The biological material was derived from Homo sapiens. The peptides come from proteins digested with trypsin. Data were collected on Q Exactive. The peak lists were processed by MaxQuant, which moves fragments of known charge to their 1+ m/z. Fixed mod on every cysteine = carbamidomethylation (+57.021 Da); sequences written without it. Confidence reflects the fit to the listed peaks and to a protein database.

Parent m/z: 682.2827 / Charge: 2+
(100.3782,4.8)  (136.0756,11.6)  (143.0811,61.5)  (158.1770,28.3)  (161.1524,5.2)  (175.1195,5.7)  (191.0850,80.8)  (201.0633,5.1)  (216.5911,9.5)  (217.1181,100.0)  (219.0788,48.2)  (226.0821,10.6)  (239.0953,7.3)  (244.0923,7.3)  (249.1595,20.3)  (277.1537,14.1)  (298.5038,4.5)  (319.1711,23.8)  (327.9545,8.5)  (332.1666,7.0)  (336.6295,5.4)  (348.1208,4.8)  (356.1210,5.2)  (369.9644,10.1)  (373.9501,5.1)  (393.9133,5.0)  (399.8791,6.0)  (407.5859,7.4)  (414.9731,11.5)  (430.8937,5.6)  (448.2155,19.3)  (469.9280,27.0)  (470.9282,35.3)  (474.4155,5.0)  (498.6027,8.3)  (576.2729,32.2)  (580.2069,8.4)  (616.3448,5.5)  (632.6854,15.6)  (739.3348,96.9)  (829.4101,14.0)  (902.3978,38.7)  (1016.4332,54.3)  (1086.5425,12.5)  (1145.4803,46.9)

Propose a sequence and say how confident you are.
SMENYYQESGR
Probability: 0.99
Runners-up: -

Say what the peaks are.
739.3348 -> y6 | 191.0850 -> a2 | 1016.4332 -> y8 | 219.0788 -> b2 | 1145.4803 -> y9 | 902.3978 -> y7 | 576.2729 -> y5 | 319.1711 -> y3 | 448.2155 -> y4 | 136.0756 -> imm(Y) | 226.0821 -> int EN-H2O | 244.0923 -> int EN | 175.1195 -> y1 | 348.1208 -> b3

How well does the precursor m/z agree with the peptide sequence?
Calculation gives m/z 682.2828, hence an error of -0.1 ppm.

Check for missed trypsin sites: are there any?
No missed sites.

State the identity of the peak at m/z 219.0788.
The m/z 219.0788 peak is b2, meaning the first 2 residues (SM), charge 1+.